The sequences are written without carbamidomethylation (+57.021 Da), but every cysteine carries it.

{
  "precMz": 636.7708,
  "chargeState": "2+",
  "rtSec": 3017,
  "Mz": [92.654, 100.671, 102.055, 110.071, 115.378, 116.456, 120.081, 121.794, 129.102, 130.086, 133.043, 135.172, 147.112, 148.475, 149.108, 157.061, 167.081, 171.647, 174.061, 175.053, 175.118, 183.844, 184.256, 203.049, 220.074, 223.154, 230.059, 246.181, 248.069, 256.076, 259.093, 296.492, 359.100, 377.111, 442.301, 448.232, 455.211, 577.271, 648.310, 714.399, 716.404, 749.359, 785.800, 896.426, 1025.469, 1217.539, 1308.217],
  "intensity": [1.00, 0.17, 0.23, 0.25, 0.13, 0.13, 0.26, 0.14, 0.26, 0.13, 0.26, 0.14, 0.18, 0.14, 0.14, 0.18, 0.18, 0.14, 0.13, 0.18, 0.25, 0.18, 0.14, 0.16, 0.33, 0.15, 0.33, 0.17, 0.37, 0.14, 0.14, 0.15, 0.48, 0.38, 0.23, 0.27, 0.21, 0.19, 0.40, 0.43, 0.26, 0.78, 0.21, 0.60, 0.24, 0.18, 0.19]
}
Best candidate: CSEFTAEICR (99%)
Precursor mass error: -0.3 ppm
Share of listed intensity explained: 45%
From protein: Isocitrate dehydrogenase [NAD] subunit, mitochondrial (IDH3A, A0A671UN86)
Location: 359-368
Organism: Sparus aurata
Residues whose order the peaks leave open: C1-S2, I8-C9
Fragment ions:
102.055,imm. E
120.081,imm. F
133.043,a1
175.118,y1
220.074,a2
230.059,b2-H2O
248.069,b2
359.100,b3-H2O
377.111,b3
448.232,y3
577.271,y4
648.310,y5
749.359,y6
896.426,y7
1025.469,y8

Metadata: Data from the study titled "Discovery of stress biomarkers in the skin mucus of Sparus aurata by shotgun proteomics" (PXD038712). The sample is from Sparus aurata. Recorded for this sample: material: skin mucus; treatment: hypoxia. The peptides come from proteins digested with trypsin. Mass spectrometer: Q Exactive.